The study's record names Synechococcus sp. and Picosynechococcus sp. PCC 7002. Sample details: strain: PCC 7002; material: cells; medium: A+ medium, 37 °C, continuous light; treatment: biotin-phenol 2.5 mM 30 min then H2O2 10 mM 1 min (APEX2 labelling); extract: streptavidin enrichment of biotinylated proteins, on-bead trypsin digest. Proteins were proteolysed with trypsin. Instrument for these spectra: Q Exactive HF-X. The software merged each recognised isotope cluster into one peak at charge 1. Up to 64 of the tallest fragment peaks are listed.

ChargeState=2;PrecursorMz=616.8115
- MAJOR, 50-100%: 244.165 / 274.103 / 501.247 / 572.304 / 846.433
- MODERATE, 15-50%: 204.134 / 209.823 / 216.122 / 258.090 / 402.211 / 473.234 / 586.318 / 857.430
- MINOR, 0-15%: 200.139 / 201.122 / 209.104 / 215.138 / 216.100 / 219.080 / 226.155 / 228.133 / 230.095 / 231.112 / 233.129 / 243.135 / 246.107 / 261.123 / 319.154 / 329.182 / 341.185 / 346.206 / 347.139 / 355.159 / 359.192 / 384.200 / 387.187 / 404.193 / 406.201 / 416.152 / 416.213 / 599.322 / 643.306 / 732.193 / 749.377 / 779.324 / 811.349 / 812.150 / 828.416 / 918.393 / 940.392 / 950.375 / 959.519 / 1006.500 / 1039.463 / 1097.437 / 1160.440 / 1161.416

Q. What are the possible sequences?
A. SGELPYLGPDGK (prob. 99%)

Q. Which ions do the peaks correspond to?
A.
y8 846.433
b3 274.103
y5 473.234
y6 586.318
y2 204.134
y4 416.213
y7 749.377
y9 959.519
b4 387.187
a3 246.107
internal PYLGPD 643.306
a4 359.192
y8-H2O 828.416